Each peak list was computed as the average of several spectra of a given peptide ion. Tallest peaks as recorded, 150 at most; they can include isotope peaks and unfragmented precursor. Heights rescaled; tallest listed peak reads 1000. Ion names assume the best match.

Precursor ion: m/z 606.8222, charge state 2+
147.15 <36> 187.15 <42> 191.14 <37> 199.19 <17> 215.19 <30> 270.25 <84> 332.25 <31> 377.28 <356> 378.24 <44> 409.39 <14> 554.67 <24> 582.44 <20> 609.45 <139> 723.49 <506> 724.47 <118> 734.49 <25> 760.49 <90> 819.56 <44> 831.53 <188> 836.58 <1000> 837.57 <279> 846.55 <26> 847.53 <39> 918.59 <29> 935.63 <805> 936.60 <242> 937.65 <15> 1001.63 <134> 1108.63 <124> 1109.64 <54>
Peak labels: 377.28 [b3+]; 378.24 [b3+ iso1]; 609.45 [y5+]; 723.49 [y6+]; 724.47 [y6+ iso1]; 819.56 [y7-NH3+]; 836.58 [y7+]; 837.57 [y7+ iso1]; 918.59 [y8-NH3+]; 935.63 [y8+]; 936.60 [y8+ iso1]
Ranked matches:
- NYVINYLGTR (prob. 0.99)
Mods: none; Theoretical neutral mass: 1211.6299 Da; Matched intensity: 78%; Residues the ladder does not order: N1-Y2, Y6-R10

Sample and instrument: The sample was prepared from Zea mays. How were the ions fragmented? By HCD. Low-resolution MS/MS; allow 0.5 m/z on fragment masses.